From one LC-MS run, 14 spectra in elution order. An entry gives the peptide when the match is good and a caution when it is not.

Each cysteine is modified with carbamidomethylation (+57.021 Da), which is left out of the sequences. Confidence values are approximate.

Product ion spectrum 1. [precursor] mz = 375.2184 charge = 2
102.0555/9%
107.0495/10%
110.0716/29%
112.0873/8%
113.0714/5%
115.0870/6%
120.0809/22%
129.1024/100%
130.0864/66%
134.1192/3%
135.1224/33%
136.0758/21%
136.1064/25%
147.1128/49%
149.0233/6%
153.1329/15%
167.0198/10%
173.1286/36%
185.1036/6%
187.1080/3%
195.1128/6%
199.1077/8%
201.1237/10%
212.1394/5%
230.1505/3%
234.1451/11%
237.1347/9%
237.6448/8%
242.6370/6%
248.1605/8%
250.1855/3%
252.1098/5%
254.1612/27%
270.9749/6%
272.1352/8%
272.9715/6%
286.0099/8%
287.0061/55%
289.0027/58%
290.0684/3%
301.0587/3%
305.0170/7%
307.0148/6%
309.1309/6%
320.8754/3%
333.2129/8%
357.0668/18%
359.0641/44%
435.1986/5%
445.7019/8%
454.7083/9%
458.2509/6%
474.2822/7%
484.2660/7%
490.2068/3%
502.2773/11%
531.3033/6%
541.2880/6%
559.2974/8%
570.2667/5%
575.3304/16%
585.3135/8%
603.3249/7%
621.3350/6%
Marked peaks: none
Proposed sequence: unknown

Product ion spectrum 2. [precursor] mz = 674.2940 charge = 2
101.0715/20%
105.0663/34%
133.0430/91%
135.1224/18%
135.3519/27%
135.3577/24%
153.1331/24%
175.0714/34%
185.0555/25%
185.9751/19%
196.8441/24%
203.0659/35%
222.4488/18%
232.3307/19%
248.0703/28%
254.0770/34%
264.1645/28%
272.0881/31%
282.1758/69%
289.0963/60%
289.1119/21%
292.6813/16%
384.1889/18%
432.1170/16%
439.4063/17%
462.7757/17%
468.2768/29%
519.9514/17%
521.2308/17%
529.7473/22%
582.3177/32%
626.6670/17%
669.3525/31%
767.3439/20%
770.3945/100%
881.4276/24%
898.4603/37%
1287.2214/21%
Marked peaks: {"153.1331": "y1", "282.1758": "y2", "468.2768": "y4", "582.3177": "y5", "669.3525": "y6", "770.3945": "y7", "898.4603": "y8", "529.7473": "y9²⁺", "203.0659": "b2", "135.1224": "y1-H2O", "264.1645": "y2-H2O", "881.4276": "y8-NH3", "521.2308": "y9-NH3²⁺", "185.0555": "b2-H2O", "272.0881": "b3-H2O", "432.1170": "b4-H2O", "175.0714": "a2", "248.0703": "SC internal", "289.0963": "CQ internal", "289.1119": "SNS internal", "101.0715": "Imm-Q", "133.0430": "Imm-C(cam)"}
Proposed sequence: DSSCQTSNSVEK[+6.0201] [near certain]
Precursor error: +1.4 ppm
From protein: Breast carcinoma-amplified sequence 1 homolog (Bcas1, Q80YN3)
Residues whose order the peaks leave open: D1-S2, S9-V10

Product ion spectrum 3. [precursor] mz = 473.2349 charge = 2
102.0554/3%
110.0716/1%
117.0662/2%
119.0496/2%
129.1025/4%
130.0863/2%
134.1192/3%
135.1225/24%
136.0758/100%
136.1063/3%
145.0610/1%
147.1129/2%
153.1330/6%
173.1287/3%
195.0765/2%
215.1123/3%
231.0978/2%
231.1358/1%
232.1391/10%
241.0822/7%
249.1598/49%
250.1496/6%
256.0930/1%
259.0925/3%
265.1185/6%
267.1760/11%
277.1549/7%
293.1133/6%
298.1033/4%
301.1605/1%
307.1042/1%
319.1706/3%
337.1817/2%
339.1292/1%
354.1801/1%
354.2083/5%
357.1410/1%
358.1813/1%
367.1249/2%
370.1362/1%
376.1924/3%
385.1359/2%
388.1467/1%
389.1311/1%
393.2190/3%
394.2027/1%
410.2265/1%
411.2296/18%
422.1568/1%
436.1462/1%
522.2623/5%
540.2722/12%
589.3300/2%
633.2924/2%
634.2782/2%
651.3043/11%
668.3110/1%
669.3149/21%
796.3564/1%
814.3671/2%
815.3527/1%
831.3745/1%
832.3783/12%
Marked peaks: {"153.1330": "y1", "267.1760": "y2", "354.2083": "y3", "411.2296": "y4", "540.2722": "y5", "669.3149": "y6", "832.3783": "y7", "277.1549": "b2", "135.1225": "y1-H2O", "136.1063": "y1-NH3", "250.1496": "y2-NH3", "337.1817": "y3-NH3", "393.2190": "y4-H2O", "394.2027": "y4-NH3", "522.2623": "y5-H2O", "651.3043": "y6-H2O", "814.3671": "y7-H2O", "815.3527": "y7-NH3", "249.1598": "a2", "117.0662": "GS-CO internal", "145.0610": "GS internal", "231.0978": "EE-CO internal", "241.0822": "EE-H2O internal", "259.0925": "EE internal", "265.1185": "YE-CO internal", "293.1133": "YE internal", "388.1467": "EGSN internal", "422.1568": "YEE internal", "102.0554": "Imm-E", "136.0758": "Imm-Y"}
Proposed sequence: LYEEGSNK[+6.0201] [near certain]
Precursor error: +0.6 ppm
From protein: Proteasome subunit alpha type-3 (Psma3, O70435)
Residues whose order the peaks leave open: none

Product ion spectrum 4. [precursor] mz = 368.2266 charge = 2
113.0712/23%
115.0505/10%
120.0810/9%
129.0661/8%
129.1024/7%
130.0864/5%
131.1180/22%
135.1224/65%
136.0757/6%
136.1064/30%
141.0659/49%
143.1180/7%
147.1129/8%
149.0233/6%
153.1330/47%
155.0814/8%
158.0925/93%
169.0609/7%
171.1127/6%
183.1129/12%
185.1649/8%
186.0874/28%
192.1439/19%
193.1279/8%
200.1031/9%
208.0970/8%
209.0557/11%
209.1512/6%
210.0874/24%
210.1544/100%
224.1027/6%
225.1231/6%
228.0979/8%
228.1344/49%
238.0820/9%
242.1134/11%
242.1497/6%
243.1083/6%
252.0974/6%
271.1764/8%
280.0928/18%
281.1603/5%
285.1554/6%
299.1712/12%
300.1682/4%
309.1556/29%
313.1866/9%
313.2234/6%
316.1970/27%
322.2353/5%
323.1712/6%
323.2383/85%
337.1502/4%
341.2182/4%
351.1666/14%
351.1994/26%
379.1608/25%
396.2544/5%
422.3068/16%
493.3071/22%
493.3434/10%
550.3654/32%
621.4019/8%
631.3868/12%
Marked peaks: {"153.1330": "y1", "210.1544": "y2", "323.2383": "y3", "422.3068": "y4", "493.3434": "y5", "550.3654": "y6", "621.4019": "y7", "186.0874": "b2", "243.1083": "b3", "135.1224": "y1-H2O", "136.1064": "y1-NH3", "192.1439": "y2-H2O", "193.1279": "y2-NH3", "169.0609": "b2-NH3", "158.0925": "a2", "129.0661": "AG internal", "143.1180": "AV-CO internal", "171.1127": "AV internal", "200.1031": "AGA internal", "228.1344": "GAV internal", "299.1712": "AGAV internal", "341.2182": "GAVI internal"}
Proposed sequence: NAGAVIGK[+6.0201] [near certain]
Precursor error: +0.6 ppm
From protein: Heterogeneous nuclear ribonucleoprotein K (Hnrnpk, P61979)
Residues whose order the peaks leave open: none

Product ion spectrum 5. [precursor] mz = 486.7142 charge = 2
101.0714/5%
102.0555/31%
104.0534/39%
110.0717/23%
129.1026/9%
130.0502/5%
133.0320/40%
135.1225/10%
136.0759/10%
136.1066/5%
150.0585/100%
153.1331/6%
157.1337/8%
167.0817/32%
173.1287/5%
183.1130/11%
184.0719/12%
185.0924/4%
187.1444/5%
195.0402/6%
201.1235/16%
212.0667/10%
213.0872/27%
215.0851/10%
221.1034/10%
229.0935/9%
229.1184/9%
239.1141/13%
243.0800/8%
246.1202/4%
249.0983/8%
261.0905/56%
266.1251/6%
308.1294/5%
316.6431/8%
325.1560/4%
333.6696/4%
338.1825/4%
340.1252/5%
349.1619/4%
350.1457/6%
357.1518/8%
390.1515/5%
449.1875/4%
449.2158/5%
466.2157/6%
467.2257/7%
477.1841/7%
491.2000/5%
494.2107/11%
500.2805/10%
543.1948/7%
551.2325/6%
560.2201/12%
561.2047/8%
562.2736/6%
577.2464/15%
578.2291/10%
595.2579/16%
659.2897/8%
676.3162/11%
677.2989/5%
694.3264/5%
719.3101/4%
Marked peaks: {"150.0585": "y1", "229.0935": "b2", "357.1518": "b3", "494.2107": "b4", "595.2579": "b5", "694.3264": "b6", "261.0905": "y2-H2O", "212.0667": "b2-NH3", "340.1252": "b3-NH3", "477.1841": "b4-NH3", "577.2464": "b5-H2O", "578.2291": "b5-NH3", "676.3162": "b6-H2O", "677.2989": "b6-NH3", "466.2157": "a4", "173.1287": "TV-CO internal", "183.1130": "TV-H2O internal", "201.1235": "TV internal", "221.1034": "HT-H2O internal", "229.1184": "VE internal", "239.1141": "HT internal", "266.1251": "QH internal", "338.1825": "HTV internal", "467.2257": "HTVE internal", "101.0714": "Imm-Q", "102.0555": "Imm-E", "104.0534": "Imm-M", "110.0717": "Imm-H"}
Proposed sequence: NNQHTVEM [near certain]
Precursor error: +0.8 ppm
Residues whose order the peaks leave open: none

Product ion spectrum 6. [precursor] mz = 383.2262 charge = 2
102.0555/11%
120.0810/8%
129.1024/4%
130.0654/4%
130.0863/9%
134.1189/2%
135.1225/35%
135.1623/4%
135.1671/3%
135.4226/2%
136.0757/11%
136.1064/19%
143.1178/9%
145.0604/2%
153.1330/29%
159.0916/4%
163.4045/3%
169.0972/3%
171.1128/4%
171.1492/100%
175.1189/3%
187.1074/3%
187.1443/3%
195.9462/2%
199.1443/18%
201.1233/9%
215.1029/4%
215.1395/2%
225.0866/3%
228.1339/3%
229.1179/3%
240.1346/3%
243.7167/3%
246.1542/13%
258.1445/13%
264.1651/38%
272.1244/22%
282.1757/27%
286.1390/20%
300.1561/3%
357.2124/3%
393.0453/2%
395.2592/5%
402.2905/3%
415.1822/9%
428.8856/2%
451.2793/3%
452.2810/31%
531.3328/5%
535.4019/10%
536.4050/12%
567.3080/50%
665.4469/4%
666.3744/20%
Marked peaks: {"153.1330": "y1", "282.1757": "y2", "395.2592": "y3", "452.2810": "y4", "567.3080": "y5", "666.3744": "y6", "199.1443": "b2", "135.1225": "y1-H2O", "136.1064": "y1-NH3", "264.1651": "y2-H2O", "171.1492": "a2", "143.1178": "GL-CO internal", "171.1128": "GL internal", "187.1074": "VD-CO internal", "215.1029": "VD internal", "272.1244": "VDG internal", "286.1390": "DGL internal", "300.1561": "GLE internal", "415.1822": "DGLE internal", "102.0555": "Imm-E"}
Proposed sequence: VVDGLEK[+6.0201] [near certain]
Precursor error: +0.4 ppm
From protein: Catechol O-methyltransferase (Comt, O88587)
Residues whose order the peaks leave open: none

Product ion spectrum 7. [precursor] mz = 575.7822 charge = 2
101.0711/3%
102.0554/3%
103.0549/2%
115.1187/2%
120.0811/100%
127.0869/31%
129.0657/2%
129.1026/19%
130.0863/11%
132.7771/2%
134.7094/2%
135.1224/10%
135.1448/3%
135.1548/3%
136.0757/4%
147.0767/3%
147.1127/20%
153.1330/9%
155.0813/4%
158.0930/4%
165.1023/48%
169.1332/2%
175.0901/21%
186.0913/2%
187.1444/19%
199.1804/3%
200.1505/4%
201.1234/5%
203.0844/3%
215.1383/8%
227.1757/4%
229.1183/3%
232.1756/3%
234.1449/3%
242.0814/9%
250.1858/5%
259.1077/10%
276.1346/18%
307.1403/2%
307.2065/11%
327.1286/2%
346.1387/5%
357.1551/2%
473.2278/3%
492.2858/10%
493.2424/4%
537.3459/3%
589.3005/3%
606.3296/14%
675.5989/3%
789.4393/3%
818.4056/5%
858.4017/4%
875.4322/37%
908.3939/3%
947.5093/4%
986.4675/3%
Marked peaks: {"153.1330": "y1", "250.1858": "y2", "307.2065": "y3", "492.2858": "y5", "606.3296": "y6", "818.4056": "y8", "875.4322": "y9", "276.1346": "b2", "135.1224": "y1-H2O", "232.1756": "y2-H2O", "589.3005": "y6-NH3", "858.4017": "y9-NH3", "986.4675": "y10-NH3", "493.2424": "y10-H2O²⁺", "259.1077": "b2-NH3", "127.0869": "GP-CO internal", "155.0813": "GP internal", "327.1286": "PDN internal", "101.0711": "Imm-Q", "120.0811": "Imm-F"}
Proposed sequence: FQGPDNGQGPK[+6.0201] [near certain]
Precursor error: -1.0 ppm
From protein: Thioredoxin-like protein 1 (Txnl1, Q8CDN6)
Residues whose order the peaks leave open: F1-Q2, P4-D5, G7-Q8

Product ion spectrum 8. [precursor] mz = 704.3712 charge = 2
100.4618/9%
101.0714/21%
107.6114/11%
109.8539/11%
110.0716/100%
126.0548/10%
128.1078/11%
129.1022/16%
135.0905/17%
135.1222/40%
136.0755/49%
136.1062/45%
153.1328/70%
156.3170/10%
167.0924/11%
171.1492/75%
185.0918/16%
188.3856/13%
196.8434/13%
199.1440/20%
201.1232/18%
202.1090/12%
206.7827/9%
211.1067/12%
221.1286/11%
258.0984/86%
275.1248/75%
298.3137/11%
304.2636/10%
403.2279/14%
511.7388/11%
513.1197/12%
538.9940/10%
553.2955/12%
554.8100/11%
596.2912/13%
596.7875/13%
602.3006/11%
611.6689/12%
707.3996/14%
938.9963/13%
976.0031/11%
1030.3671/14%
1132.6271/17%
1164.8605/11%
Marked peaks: none
Proposed sequence: unknown

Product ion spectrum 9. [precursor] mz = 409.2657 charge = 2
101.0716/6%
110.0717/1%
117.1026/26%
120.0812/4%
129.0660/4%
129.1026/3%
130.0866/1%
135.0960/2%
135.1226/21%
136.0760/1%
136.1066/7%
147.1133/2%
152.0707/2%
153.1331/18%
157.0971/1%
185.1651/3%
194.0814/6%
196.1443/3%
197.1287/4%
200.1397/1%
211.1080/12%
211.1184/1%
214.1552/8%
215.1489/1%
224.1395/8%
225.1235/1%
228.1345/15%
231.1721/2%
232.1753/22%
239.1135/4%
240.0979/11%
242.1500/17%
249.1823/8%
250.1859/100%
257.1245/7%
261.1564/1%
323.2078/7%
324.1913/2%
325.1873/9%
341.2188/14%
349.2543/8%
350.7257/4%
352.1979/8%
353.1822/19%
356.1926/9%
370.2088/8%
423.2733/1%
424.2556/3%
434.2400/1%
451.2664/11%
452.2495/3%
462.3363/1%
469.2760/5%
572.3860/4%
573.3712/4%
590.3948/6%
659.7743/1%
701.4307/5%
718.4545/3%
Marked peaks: {"153.1331": "y1", "250.1859": "y2", "349.2543": "y3", "462.3363": "y4", "590.3948": "y5", "718.4545": "y6", "228.1345": "b2", "356.1926": "b3", "469.2760": "b4", "135.1226": "y1-H2O", "136.1066": "y1-NH3", "232.1753": "y2-H2O", "573.3712": "y5-NH3", "701.4307": "y6-NH3", "211.1080": "b2-NH3", "451.2664": "b4-H2O", "452.2495": "b4-NH3", "200.1397": "a2", "197.1287": "VP internal", "214.1552": "QL-CO internal", "242.1500": "QL internal", "257.1245": "QQ internal", "341.2188": "QLV internal", "370.2088": "QQL internal", "101.0716": "Imm-Q"}
Proposed sequence: VQQLVPK[+6.0201] [near certain]
Precursor error: +0.5 ppm
From protein: Alpha-actinin-4 (Actn4, P57780)
Residues whose order the peaks leave open: none

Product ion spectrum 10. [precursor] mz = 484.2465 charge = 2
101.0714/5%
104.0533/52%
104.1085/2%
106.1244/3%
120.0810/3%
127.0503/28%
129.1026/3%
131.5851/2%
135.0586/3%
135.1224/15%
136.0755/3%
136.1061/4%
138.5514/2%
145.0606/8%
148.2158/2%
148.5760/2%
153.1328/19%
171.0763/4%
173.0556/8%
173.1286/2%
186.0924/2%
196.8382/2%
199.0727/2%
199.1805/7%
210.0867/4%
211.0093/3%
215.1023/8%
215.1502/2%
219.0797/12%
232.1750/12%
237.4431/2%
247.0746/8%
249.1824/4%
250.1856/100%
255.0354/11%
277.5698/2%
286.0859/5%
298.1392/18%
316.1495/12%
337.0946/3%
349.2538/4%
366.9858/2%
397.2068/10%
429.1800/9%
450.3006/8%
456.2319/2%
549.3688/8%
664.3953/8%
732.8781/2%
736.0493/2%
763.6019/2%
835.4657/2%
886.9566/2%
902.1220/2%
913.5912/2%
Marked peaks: {"153.1328": "y1", "250.1856": "y2", "349.2538": "y3", "450.3006": "y4", "549.3688": "y5", "664.3953": "y6", "173.0556": "b2", "135.1224": "y1-H2O", "136.1061": "y1-NH3", "232.1750": "y2-H2O", "286.0859": "b3-H2O", "145.0606": "a2", "215.1023": "DV internal", "219.0797": "DM-CO internal", "247.0746": "DM internal", "298.1392": "DVT-H2O internal", "316.1495": "DVT internal", "104.0533": "Imm-M"}
Proposed sequence: GDMDVTVPK[+6.0201] [near certain]
Precursor error: -0.3 ppm
From protein: AHNAK nucleoprotein (Ahnak, E9Q616)
Residues whose order the peaks leave open: G1-D2

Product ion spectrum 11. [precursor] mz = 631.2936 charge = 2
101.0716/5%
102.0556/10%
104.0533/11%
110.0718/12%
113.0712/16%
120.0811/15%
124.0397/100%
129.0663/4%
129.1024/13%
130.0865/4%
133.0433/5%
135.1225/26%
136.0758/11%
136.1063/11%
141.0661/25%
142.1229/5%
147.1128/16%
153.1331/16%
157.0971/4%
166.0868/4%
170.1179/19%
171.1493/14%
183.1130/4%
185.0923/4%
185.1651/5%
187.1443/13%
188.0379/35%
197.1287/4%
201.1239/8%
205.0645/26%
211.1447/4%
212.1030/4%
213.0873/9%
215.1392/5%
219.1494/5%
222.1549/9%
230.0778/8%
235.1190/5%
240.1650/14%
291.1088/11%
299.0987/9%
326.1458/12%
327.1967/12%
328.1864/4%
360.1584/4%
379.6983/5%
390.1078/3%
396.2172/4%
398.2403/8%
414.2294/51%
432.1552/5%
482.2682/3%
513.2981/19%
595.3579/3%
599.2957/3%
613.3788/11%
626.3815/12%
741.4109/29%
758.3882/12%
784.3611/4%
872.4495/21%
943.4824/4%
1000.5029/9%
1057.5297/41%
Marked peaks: {"153.1331": "y1", "240.1650": "y2", "327.1967": "y3", "414.2294": "y4", "513.2981": "y5", "626.3815": "y6", "741.4109": "y7", "872.4495": "y8", "943.4824": "y9", "1000.5029": "y10", "1057.5297": "y11", "205.0645": "b2", "135.1225": "y1-H2O", "136.1063": "y1-NH3", "222.1549": "y2-H2O", "396.2172": "y4-H2O", "141.0661": "b2-CH4SO", "326.1458": "b5-CH4SO", "784.3611": "b9-CH4SO", "599.2957": "p-CH4SO²⁺", "328.1864": "DLV internal", "360.1584": "MDL internal", "104.0533": "Imm-M"}
Proposed sequence: GM[+15.9949]GGAMDLVSSSK[+6.0201] [very likely]
Precursor error: -4.7 ppm
From protein: Succinyl-CoA:3-ketoacid coenzyme A transferase 1, mitochondrial (Oxct1, Q9D0K2)
Residues whose order the peaks leave open: G1-M2

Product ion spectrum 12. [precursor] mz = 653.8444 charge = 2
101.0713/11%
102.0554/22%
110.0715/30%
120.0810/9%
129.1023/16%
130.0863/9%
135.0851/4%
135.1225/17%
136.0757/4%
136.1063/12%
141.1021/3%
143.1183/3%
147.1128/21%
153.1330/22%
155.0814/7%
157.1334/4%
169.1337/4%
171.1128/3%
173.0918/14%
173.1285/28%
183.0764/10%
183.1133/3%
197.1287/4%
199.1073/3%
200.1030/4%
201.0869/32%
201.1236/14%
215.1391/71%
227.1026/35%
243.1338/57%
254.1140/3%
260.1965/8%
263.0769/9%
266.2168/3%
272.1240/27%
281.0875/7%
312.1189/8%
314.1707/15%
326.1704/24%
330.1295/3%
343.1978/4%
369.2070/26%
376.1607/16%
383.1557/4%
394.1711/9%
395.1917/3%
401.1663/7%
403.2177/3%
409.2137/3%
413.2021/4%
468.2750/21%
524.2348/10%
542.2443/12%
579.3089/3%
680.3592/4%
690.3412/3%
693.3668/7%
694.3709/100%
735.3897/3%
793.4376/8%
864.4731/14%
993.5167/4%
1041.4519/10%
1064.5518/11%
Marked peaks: {"153.1330": "y1", "369.2070": "y3", "468.2750": "y4", "694.3709": "y6", "793.4376": "y7", "864.4731": "y8", "993.5167": "y9", "1064.5518": "y10", "243.1338": "b2", "314.1707": "b3", "135.1225": "y1-H2O", "136.1063": "y1-NH3", "579.3089": "y5-H2O", "215.1391": "a2", "143.1183": "AV-CO internal", "169.1337": "VP-CO internal", "171.1128": "AV internal", "173.0918": "EA-CO internal", "183.0764": "EA-H2O internal", "197.1287": "VP internal", "199.1073": "PE-CO internal", "201.0869": "EA internal", "227.1026": "PE internal", "254.1140": "AEA-H2O internal", "272.1240": "AEA internal", "312.1189": "EAE-H2O internal", "326.1704": "VPE internal", "330.1295": "EAE internal", "401.1663": "EAEA internal", "413.2021": "PEVS internal", "542.2443": "PEVSE internal", "102.0554": "Imm-E"}
Proposed sequence: LEAEAVPEVSEK[+6.0201] [near certain]
Precursor error: -1.3 ppm
From protein: Glutaredoxin-3 (Glrx3, Q9CQM9)
Residues whose order the peaks leave open: L1-E2, P7-E8, S10-E11

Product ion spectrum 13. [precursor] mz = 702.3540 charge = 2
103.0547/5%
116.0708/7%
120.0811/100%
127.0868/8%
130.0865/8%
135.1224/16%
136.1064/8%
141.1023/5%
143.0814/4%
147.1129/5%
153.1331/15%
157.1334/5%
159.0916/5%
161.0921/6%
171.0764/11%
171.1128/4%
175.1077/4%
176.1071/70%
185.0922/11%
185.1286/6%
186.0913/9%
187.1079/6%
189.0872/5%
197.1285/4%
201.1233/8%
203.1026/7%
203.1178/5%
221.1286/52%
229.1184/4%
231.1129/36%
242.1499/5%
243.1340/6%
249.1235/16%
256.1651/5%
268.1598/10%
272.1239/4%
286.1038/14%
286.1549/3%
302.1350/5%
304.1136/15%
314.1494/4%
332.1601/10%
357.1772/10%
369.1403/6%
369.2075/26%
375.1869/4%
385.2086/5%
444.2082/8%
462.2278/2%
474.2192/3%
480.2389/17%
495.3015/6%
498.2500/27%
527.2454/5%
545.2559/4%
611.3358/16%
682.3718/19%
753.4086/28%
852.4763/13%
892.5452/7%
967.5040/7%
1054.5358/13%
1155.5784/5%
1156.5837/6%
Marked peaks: {"153.1331": "y1", "268.1598": "y2", "369.2075": "y3", "498.2500": "y4", "611.3358": "y5", "682.3718": "y6", "753.4086": "y7", "852.4763": "y8", "967.5040": "y9", "1054.5358": "y10", "1155.5784": "y11", "249.1235": "b2", "135.1224": "y1-H2O", "136.1064": "y1-NH3", "480.2389": "y4-H2O", "231.1129": "b2-H2O", "332.1601": "b3-H2O", "221.1286": "a2", "143.0814": "AA internal", "157.1334": "AI-CO internal", "161.0921": "TS-CO internal", "171.0764": "TS-H2O internal", "171.1128": "VA internal", "175.1077": "TT-CO internal", "185.0922": "TT-H2O internal", "185.1286": "AI internal", "189.0872": "TS internal", "203.1026": "TT internal", "242.1499": "VAA internal", "243.1340": "IE internal", "256.1651": "AAI internal", "286.1038": "TSD-H2O internal", "302.1350": "SDV internal", "304.1136": "TSD internal", "357.1772": "DVAA internal", "385.2086": "AAIE internal", "120.0811": "Imm-F", "1156.5837": "y11+i"}
Proposed sequence: FTTSDVAAIETDK[+6.0201] [near certain]
Precursor error: +0.8 ppm
From protein: Hexokinase-1 (Hk1, P17710)
Residues whose order the peaks leave open: F1-T2

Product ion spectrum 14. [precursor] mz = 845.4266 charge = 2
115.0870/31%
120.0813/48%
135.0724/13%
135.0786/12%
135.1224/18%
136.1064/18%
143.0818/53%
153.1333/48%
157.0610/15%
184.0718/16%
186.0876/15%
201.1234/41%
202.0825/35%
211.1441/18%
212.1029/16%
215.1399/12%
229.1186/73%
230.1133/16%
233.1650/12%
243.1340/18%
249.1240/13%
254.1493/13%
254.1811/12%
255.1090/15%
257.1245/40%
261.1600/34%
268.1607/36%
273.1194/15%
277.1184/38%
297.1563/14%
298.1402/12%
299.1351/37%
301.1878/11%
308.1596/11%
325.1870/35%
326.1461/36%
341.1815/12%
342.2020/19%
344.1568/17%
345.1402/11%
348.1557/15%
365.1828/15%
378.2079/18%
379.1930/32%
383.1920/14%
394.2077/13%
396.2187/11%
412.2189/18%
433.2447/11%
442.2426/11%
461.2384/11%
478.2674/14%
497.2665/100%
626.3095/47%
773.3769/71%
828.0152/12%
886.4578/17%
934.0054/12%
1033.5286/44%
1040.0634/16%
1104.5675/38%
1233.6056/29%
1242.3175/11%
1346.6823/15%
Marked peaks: {"153.1333": "y1", "268.1607": "y2", "396.2187": "y3", "497.2665": "y4", "626.3095": "y5", "773.3769": "y6", "886.4578": "y7", "1033.5286": "y8", "1104.5675": "y9", "1233.6056": "y10", "1346.6823": "y11", "143.0818": "b2", "257.1245": "b3", "344.1568": "b4", "135.1224": "y1-H2O", "136.1064": "y1-NH3", "378.2079": "y3-H2O", "379.1930": "y3-NH3", "326.1461": "b4-H2O", "115.0870": "a2", "184.0718": "NS-H2O internal", "186.0876": "AN internal", "201.1234": "SL internal", "202.0825": "NS internal", "212.1029": "TQ-H2O internal", "215.1399": "LE-CO internal", "230.1133": "TQ internal", "233.1650": "FI-CO internal", "243.1340": "LE internal", "249.1240": "FE-CO internal", "255.1090": "ANS-H2O internal", "261.1600": "FI internal", "273.1194": "ANS internal", "277.1184": "FE internal", "345.1402": "TQD internal", "348.1557": "EAF internal", "461.2384": "LEAF internal", "120.0813": "Imm-F"}
Proposed sequence: AANSLEAFIFETQDK[+6.0201] [near certain]
Precursor error: +2.0 ppm
From protein: Hypoxia up-regulated protein 1 (Hyou1, Q9JKR6)
Residues whose order the peaks leave open: none

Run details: Species of origin: Mus musculus. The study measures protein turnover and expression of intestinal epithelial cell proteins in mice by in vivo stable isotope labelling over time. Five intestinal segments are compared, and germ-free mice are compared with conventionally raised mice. Experimental condition: treatment: germ-free. Proteolysis: trypsin. Fragmentation used: HCD.